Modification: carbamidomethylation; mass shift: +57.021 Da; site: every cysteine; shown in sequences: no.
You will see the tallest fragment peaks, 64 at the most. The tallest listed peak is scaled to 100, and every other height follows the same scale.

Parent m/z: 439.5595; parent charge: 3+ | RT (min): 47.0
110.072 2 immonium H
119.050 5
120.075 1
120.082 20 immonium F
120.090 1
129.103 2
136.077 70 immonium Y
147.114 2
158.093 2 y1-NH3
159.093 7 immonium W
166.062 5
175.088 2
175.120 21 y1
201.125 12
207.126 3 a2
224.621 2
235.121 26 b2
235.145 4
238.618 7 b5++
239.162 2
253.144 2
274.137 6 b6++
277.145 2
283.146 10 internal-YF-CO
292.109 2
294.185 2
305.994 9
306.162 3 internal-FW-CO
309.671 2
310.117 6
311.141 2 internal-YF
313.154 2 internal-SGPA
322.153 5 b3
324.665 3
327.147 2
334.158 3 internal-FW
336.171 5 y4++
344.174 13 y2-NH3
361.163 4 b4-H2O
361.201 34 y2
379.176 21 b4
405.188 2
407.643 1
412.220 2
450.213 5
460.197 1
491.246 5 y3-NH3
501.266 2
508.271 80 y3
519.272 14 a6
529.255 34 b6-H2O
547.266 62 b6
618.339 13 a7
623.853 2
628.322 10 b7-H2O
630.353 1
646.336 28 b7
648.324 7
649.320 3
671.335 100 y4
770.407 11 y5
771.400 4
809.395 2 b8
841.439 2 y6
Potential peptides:
1. PHSGPAVYFWR (confidence 0.99)
Formula: C64H85N17O14; Calculated mass: 1315.6462 Da; Bonds covered: 9 of 10; Protein match: Sterol regulatory element-binding protein 1 (SREBF1, P36956); Neutral mass: 1315.657 Da; Order taken from the database: P1-H2

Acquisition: Sampled organism(s): Homo sapiens. Proteins were subjected to digestion with trypsin. Fragmentation technique: HCD.